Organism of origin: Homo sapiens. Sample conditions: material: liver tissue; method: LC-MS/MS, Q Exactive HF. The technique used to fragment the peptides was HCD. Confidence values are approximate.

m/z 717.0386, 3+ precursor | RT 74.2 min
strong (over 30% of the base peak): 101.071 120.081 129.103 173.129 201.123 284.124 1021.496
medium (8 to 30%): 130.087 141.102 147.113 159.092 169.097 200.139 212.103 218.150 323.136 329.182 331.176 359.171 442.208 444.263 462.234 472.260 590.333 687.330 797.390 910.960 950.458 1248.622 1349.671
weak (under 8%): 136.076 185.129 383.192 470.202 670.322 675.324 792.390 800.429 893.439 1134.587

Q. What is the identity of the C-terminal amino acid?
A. Lysine (K)

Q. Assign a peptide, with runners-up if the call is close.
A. SIQPGGFLTNIAGTSDKWEK (near certain, 99%)

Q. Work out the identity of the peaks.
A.
101.071	Imm-Q
120.081	Imm-F
129.103	y1-H2O
130.087	y1-NH3
147.113	y1
159.092	Imm-W
173.129	a2
185.129	internal IA
201.123	b2
212.103	internal PGG
329.182	b3
359.171	internal PGGF
462.234	y3
590.333	y4
670.322	b7-NH3
792.390	y6
800.429	b8
893.439	y7
910.960	y17++
950.458	y8
1021.496	y9
1134.587	y10
1248.622	y11
1349.671	y12

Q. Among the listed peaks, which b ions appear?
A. b2, b3 and b8.

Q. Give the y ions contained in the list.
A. y1, y3, y4, y6, y7, y8, y9, y10, y11, y12 and y17.